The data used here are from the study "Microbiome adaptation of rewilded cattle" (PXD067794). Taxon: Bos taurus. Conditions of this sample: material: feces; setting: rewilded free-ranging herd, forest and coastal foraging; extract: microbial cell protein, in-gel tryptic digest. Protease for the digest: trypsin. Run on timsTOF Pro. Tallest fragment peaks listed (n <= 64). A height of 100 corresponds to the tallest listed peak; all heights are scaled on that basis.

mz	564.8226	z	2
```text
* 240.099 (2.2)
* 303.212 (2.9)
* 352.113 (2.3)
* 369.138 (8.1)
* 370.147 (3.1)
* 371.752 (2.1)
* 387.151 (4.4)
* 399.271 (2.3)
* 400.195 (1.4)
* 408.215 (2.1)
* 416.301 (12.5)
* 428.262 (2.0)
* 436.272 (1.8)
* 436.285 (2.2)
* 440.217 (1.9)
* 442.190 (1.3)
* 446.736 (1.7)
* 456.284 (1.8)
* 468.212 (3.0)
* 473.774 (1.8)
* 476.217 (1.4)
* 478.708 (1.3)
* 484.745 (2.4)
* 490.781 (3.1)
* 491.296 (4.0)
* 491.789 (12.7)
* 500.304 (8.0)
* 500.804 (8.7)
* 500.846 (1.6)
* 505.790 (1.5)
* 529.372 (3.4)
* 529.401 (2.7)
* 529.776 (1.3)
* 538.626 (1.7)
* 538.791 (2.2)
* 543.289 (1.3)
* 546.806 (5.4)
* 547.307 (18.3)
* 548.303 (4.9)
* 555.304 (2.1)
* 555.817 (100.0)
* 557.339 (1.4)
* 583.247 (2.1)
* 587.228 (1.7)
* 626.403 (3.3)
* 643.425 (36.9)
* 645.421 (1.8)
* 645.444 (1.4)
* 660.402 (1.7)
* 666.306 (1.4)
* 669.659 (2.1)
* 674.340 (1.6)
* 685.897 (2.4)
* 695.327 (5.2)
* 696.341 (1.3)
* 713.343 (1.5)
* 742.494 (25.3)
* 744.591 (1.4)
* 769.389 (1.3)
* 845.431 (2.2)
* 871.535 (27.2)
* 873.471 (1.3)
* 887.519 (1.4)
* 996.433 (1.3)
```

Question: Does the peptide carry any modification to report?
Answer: No modifications to list.

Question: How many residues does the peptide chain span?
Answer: Peptide length = 9 residues.

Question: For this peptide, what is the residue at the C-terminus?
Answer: Residue: arginine (R).

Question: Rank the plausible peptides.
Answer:
1. EQEVNILKR (confidence 99%)

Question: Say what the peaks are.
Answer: 303.212 is y2 +KR; 416.301 is y3 +L; 529.372 is y4 +I; 643.425 is y5 +N; 742.494 is y6 +V; 371.752 is y6++; 871.535 is y7 +E; 436.272 is y7++; 500.304 is y8++ +Q; 387.151 is b3 +EQE; 713.343 is b6 +VNI; 399.271 is y3-NH3; 626.403 is y5-NH3; 491.296 is y8-H2O++; 491.789 is y8-NH3++; 240.099 is b2-H2O; 369.138 is b3-H2O; 468.212 is b4-H2O; 583.247 is b5-NH3; 695.327 is b6-H2O; 555.817 is p-H2O++; 500.804 is y8++ M+1